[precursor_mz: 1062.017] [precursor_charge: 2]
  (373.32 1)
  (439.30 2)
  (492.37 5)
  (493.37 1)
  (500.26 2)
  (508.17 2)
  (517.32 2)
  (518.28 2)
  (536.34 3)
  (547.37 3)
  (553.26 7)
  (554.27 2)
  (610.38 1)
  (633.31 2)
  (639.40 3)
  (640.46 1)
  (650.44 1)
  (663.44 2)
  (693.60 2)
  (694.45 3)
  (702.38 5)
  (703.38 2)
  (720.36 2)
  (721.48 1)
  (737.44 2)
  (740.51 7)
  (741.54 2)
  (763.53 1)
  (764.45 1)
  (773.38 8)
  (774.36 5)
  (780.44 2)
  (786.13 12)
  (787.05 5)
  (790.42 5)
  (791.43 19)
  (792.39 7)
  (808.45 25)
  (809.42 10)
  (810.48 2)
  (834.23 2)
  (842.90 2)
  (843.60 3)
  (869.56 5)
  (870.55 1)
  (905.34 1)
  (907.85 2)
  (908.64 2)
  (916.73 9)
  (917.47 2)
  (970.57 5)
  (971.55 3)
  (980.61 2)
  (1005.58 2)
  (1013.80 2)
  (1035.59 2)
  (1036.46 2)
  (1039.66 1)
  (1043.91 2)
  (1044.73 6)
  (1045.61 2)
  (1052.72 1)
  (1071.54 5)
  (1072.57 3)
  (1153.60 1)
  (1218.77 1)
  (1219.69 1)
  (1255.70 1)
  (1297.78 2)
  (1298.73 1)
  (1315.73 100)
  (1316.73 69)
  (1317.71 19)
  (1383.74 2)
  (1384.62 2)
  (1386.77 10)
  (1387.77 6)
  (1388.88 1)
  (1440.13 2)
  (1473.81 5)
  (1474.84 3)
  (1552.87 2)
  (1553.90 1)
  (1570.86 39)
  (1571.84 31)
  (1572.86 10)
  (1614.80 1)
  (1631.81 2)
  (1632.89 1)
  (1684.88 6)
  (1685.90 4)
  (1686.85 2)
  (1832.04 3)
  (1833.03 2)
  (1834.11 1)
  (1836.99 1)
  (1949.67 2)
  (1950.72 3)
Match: YQFNPSAPFTTETFGFIR (secure)
PTMs: none; Chemical formula: C101H139N23O28; Share of listed intensity explained: 75%; Bonds covered: 12 of 17; Precursor neutral mass: 2122.019 Da
Assigned peaks: y4 = 492.37, y5 = 639.40, y6 = 740.51, y7 = 869.56, y8 = 970.57, y9 = 1071.54, y11 = 1315.73, y12 = 1386.77, y13 = 1473.81, y14 = 1570.86, y14++ = 786.13, y15 = 1684.88, y15++ = 842.90, y16 = 1832.04, y16++ = 916.73, b4 = 553.26, b7 = 808.45, b10 = 1153.60, b14 = 1631.81, b6-NH3 = 720.36, b7-H2O = 790.42, b7-NH3 = 791.43, b9-NH3 = 1035.59, y4 13C = 493.37, b4 13C = 554.27, y5 13C = 640.46, b6-NH3 13C = 721.48, y6 13C = 741.54, b7-NH3 13C = 792.39, b7 13C = 809.42, y7 13C = 870.55, y8 13C = 971.55, b9-NH3 13C = 1036.46, y9 13C = 1072.57, y11 13C = 1316.73, y12 13C = 1387.77, y13 13C = 1474.84, y14 13C = 1571.84, b14 13C = 1632.89, y15 13C = 1685.90, y16 13C = 1833.03

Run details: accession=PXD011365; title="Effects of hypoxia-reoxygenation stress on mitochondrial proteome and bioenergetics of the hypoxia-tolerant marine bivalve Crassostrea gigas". Material from Magallana gigas was analysed. Experimental condition: material: gill mitochondria; extract: phosphoprotein-enriched mitochondrial proteins. Cleaved with trypsin. Fragment tolerance: 0.5 m/z.